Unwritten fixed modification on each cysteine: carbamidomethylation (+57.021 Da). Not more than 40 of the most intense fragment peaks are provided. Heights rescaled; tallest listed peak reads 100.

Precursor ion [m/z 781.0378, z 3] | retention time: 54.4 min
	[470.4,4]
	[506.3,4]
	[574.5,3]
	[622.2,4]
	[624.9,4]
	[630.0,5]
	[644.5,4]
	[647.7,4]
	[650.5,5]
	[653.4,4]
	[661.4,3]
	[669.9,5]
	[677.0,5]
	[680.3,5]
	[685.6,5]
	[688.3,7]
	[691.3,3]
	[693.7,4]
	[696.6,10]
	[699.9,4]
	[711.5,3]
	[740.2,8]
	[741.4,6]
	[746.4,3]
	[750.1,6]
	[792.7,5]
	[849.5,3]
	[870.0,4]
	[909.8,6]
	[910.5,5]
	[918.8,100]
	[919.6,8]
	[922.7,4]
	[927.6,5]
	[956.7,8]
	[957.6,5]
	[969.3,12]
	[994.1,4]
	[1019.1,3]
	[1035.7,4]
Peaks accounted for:
y5 644.5
y8 +NYN 1035.7
y11(2+) +N(deam)QL 696.6
y14(2+) +PSY 870.0
y15(2+) +P 918.8
y16(2+) +T 969.3
b5 506.3
Top candidate: SSTETPPSYN(deam)QLNYNENLLR
Estimated probability: 0.30
Could also be: SSTETPPSYNQ(deam)LNYNENLLR (prob. 0.10); SSTETPPSYNQLNYN(deam)ENLLR (prob. 0.10); SSTETPPSYNQLN(deam)YNENLLR (prob. 0.05); something else (prob. 0.45)
The doubt is over which residue is modified.
Observed mass: 2340.092 Da

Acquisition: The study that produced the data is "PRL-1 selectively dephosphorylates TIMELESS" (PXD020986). The sample material stems from Drosophila melanogaster. Sample details: strain: S2; material: cells, immunoprecipitated gel band. Proteins were proteolysed with trypsin. Mass spectrometer LTQ Orbitrap Elite, fragmentation CID. Fragment tolerance: 0.5 m/z.